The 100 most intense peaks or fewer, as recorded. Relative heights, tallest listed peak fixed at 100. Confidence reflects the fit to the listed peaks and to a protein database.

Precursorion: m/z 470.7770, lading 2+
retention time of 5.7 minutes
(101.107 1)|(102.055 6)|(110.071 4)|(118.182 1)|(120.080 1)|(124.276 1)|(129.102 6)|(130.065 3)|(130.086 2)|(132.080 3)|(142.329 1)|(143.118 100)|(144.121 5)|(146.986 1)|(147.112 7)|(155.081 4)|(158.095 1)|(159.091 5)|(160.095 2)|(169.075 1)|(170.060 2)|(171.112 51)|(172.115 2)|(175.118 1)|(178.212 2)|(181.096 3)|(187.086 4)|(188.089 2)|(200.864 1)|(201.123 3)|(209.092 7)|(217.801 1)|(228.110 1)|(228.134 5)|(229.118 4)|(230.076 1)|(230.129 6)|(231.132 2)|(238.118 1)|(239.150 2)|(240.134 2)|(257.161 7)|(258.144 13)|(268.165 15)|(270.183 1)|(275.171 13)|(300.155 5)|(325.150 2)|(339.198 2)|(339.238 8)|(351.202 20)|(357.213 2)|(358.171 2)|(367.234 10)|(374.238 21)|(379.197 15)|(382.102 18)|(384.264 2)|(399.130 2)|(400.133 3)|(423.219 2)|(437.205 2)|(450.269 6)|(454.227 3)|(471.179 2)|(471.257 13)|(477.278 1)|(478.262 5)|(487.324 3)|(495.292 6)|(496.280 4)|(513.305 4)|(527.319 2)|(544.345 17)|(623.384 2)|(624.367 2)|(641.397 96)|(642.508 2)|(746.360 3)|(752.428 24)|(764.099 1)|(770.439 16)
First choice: AVEPGLVQK
Match confidence: 99%
PTMs: none
Chemical formula: C42H73N11O13
Bond coverage: 7 of 8
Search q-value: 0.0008
Peak annotations: K immonium 101.107 | E immonium 102.055 | y1-H2O 129.102 | y1-NH3 130.086 | a2 143.118 | a2 iso1 144.121 | y1 147.112 | int PG 155.081 | b2 171.112 | b2 iso1 172.115 | int VE-CO 201.123 | int VQ 228.134 | int VE 229.118 | y2-H2O 257.161 | y2-NH3 258.144 | int PGL 268.165 | int GLV 270.183 | y2 275.171 | b3 300.155 | y3-NH3 357.213 | int PGLV 367.234 | y3 374.238 | b4-H2O 379.197 | b5 454.227 | y4 487.324 | int PGLVQ 495.292 | y5-NH3 527.319 | y5 544.345 | y6-NH3 624.367 | y6 641.397 | y7-H2O 752.428 | y7 770.439

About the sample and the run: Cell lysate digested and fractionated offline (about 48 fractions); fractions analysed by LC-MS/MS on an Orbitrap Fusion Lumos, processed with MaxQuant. The peptides result from digestion with trypsin. Run on Orbitrap Fusion Lumos.